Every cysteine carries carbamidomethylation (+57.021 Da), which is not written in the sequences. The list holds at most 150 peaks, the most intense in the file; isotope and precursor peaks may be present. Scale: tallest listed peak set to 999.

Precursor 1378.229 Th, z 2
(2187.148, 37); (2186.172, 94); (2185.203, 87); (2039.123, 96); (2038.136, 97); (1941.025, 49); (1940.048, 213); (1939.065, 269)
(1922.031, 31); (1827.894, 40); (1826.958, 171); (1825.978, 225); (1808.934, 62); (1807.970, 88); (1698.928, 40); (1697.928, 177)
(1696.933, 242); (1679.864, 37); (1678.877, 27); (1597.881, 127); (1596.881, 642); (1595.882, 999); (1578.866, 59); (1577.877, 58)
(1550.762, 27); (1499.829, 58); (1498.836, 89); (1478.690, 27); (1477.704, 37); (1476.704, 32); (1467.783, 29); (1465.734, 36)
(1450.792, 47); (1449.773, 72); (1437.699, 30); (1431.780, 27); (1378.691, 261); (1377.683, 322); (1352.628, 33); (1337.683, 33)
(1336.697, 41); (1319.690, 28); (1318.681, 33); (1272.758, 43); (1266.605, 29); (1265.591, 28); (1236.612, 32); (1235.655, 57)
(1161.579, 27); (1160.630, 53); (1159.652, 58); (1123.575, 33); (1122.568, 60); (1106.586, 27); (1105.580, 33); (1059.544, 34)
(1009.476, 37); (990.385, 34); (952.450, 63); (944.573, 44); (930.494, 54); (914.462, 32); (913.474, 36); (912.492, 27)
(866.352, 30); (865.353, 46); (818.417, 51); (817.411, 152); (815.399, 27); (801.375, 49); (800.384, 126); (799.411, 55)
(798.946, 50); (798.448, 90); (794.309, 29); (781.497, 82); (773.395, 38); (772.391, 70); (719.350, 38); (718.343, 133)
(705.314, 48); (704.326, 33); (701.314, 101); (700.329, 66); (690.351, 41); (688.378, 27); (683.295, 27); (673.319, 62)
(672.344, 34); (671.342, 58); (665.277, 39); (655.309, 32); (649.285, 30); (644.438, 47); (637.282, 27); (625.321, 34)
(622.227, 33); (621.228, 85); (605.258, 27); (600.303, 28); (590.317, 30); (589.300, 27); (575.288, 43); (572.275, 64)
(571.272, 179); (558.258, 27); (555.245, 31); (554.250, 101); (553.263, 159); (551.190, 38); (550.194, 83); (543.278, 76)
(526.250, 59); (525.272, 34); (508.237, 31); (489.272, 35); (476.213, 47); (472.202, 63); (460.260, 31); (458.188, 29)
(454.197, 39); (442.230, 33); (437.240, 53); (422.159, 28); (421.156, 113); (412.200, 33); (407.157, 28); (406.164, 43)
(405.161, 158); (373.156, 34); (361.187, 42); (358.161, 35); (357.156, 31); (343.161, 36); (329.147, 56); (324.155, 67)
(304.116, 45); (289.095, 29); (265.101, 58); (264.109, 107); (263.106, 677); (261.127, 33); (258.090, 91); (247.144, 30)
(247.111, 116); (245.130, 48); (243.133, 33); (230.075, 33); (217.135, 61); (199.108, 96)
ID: ELDNVFVIETPPELSQYHGILTIK - secure
Mods: none; Formula: C127H199N29O39; Backbone bonds with an ion: 14 of 23; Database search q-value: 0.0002; Stretches of unproven order: E1-L2, P12-L14, S15-Q16, G19-K24
Explained peaks: 644.44 y6; 781.50 y7; 944.57 y8; 1159.65 y10; 1498.84 y13; 1595.88 y14; 798.45 y14^2; 1696.93 y15; 1825.98 y16; 1939.07 y17; 2038.14 y18; 2185.20 y19; 243.13 b2; 358.16 b3; 472.20 b4; 571.27 b5; 718.34 b6; 817.41 b7; 930.49 b8; 1059.54 b9; 1577.88 y14-H2O; 1807.97 y16-H2O; 1808.93 y16-NH3; 1922.03 y17-NH3; 454.20 b4-H2O; 553.26 b5-H2O; 554.25 b5-NH3; 700.33 b6-H2O; 701.31 b6-NH3; 799.41 b7-H2O; 800.38 b7-NH3; 912.49 b8-H2O; 1336.70 b12-H2O; 1337.68 b12-NH3; 1465.73 b13-H2O; 543.28 a5; 690.35 a6; 199.11 int(TP); 247.14 int(VF); 324.16 int(PPE); 329.15 int(DNV); 343.16 int(LDN); 361.19 int(NVF); 437.24 int(PPEL); 442.23 int(LDNV); 460.26 int(NVFV); 476.21 int(DNVF); 489.27 int(FVIE); 572.28 b5+i; 719.35 b6+i; 798.95 y14^2+i; 818.42 b7+i; 1499.83 y13+i; 1578.87 y14-H2O+i; 1596.88 y14+i; 1597.88 y14+2i; 1697.93 y15+i; 1698.93 y15+2i; 2039.12 y18+i

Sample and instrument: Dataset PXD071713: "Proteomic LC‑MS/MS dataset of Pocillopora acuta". Origin (species): Pocillopora acuta. The sample: material: whole larvae (pool of 10); time: planula larva. Digestion enzyme: trypsin. Data were collected with HCD fragmentation on Q Exactive HF.